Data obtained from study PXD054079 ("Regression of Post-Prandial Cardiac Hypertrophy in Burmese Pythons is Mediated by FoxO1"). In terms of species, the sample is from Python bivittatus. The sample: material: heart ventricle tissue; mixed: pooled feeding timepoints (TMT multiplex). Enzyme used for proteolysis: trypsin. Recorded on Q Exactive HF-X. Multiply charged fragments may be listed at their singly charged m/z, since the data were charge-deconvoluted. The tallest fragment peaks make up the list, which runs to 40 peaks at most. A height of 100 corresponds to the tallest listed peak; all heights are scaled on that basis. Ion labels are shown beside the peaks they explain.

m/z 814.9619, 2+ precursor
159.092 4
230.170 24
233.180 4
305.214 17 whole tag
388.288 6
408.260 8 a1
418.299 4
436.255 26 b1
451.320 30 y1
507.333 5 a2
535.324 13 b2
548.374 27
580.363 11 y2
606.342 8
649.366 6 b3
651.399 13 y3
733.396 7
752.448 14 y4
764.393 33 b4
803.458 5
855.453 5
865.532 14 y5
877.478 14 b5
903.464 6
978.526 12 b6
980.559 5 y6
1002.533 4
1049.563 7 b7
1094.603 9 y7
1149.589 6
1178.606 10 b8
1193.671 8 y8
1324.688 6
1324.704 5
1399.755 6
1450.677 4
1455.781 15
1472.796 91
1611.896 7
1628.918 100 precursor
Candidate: [+304.2071]-MVNDLTAQ[+0.9840]K[+304.2071]
Estimated probability: 99%
Other contenders: none close
Elemental formula: C58[13C]14H123N13[15N]4O22S | Precursor error: -0.5 ppm | Intensity explained: 59% | Bonds covered: 8 of 8 | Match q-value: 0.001 | Measured neutral mass: 1627.909 Da